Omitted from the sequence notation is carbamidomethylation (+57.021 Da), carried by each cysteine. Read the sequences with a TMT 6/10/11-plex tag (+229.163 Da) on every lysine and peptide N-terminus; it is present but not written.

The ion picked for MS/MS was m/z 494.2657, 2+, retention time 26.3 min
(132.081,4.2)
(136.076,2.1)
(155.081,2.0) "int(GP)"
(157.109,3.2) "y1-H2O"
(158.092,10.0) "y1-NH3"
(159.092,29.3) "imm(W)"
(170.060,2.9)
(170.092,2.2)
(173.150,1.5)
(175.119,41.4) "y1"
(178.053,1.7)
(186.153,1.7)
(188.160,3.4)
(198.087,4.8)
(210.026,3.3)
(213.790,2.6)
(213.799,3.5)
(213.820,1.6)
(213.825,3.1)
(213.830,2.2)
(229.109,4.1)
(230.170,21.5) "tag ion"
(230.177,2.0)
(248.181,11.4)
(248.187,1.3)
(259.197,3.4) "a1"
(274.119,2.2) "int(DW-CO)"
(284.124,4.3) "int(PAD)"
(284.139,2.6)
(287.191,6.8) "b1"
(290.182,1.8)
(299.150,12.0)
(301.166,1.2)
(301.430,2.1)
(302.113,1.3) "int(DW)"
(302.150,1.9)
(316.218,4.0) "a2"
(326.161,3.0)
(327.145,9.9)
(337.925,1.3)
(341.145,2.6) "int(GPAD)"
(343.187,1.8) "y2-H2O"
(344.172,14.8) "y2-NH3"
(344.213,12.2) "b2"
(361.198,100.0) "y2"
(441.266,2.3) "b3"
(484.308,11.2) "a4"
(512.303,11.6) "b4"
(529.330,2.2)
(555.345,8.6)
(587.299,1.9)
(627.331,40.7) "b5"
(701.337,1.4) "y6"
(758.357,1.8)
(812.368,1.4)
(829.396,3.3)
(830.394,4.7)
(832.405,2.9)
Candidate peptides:
1. GGPADWR (99%)
PTMs: only the fixed ones; Molecular formula: C41[13C]4H67N12[15N]O12; Calculated monoisotopic mass: 986.5137 Da; Explained intensity: 73%; Bonds covered: 6 of 6; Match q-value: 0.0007; Protein: Mpv17-like protein (Mpv17l, Q99MS3); Species: Mus musculus; Residues whose order the peaks leave open: none

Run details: The sample was taken from Mus musculus. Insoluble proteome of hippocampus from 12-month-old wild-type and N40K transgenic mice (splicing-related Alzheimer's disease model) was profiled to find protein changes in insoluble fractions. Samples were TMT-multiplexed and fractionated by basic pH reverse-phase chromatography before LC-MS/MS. Recorded for this sample: run type: fraction series; material: hippocampus; time: 12 months of age; extract: RIPA-insoluble fraction (8 M urea, 2% SDS); tmt mix: wild type and N40K transgenic; fraction: 35. The sample was digested using trypsin. Mass spectrometer Q Exactive HF, fragmentation HCD.